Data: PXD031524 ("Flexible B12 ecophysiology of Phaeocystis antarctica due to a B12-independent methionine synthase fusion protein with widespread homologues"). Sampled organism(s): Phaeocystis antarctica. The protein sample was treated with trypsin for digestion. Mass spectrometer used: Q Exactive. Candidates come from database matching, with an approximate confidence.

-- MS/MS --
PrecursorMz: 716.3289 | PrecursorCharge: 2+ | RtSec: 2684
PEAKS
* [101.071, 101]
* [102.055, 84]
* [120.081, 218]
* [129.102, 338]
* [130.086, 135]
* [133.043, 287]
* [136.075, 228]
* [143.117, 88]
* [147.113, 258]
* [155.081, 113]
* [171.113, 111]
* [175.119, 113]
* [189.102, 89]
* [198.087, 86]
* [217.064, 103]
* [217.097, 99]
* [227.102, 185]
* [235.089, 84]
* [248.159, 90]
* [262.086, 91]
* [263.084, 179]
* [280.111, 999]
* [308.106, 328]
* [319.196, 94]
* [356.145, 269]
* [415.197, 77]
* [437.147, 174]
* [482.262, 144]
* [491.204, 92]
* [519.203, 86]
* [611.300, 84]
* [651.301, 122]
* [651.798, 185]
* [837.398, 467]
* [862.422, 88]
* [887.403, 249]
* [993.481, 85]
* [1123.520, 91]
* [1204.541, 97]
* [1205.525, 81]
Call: M[+15.9949]NQEYEM[+15.9949]LTLK
Probability: 60%
Neutral mass: 1430.643 Da
Marked peaks: y1-H2O 129.102, y1 147.113, imm(Y) 136.075, y1-NH3 130.086, imm(Q) 101.071, b2 262.086, b2-CH4SO 198.087, imm(E) 102.055